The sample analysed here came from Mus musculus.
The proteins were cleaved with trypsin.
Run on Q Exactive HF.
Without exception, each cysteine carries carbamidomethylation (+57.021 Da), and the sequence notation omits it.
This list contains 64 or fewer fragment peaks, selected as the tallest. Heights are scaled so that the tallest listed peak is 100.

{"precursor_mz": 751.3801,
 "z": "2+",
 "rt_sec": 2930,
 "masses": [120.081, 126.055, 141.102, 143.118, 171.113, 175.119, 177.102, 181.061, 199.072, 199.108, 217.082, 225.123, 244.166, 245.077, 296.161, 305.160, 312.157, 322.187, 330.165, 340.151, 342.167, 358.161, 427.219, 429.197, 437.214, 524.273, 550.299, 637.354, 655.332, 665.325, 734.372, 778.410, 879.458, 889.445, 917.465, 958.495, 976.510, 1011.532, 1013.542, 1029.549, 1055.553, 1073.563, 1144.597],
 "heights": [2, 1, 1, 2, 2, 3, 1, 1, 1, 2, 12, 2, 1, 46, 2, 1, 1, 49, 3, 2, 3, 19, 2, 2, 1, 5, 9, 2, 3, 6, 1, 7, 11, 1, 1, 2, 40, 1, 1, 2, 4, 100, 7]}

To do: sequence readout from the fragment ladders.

The neutral mass of the precursor (m/z 751.3801, 2+) is 1500.746 Da.

We read the y series from the C-terminus, starting from water plus a proton (19.018):
y1 175.119: +156.101 = R
y2 322.187: +147.068 = F
y3 437.214: +115.027 = D
y4 550.299: +113.085 = L/I
y5 665.325: +115.026 = D
y6 778.410: +113.085 = L/I
y7 879.458: +101.048 = T
y8 976.510: +97.052 = P
y9 1073.563: +97.053 = P
y10 1144.597: +71.034 = A
Last y ion to MH+: 357.16 = an unread stretch

Stepping through the b ions from the N-terminus, beginning from a proton (1.007):
b2 245.077: +244.070 = maybe D + E, or M(+15.99) + P; order not shown
b3 358.161: +113.084 = L/I
b4 429.197: +71.036 = A

That gives [244.070]LAPPTLDLDFR; these steps do not settle the rest. Leu and Ile weigh the same, so both are written L.

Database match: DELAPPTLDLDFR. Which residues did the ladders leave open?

DE weighs 244.070, for the gap of 244.070.
Calculated mass 1500.746 Da; observed 1500.746 Da.

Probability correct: 0.99
Peak identities: 175.119 = y1 | 322.187 = y2 | 437.214 = y3 | 550.299 = y4 | 665.325 = y5 | 778.410 = y6 | 879.458 = y7 | 976.510 = y8 | 1073.563 = y9 | 1144.597 = y10 | 245.077 = b2 | 358.161 = b3 | 429.197 = b4 | 305.160 = y2-NH3 | 958.495 = y8-H2O | 1055.553 = y9-H2O | 340.151 = b3-H2O | 217.082 = a2 | 330.165 = a3 | 171.113 = int. PT-CO | 199.108 = int. PT | 296.161 = int. PPT | 427.219 = int. PTLD | 524.273 = int. PPTLD | 637.354 = int. PPTLDL | 655.332 = int. PTLDLD | 120.081 = imm F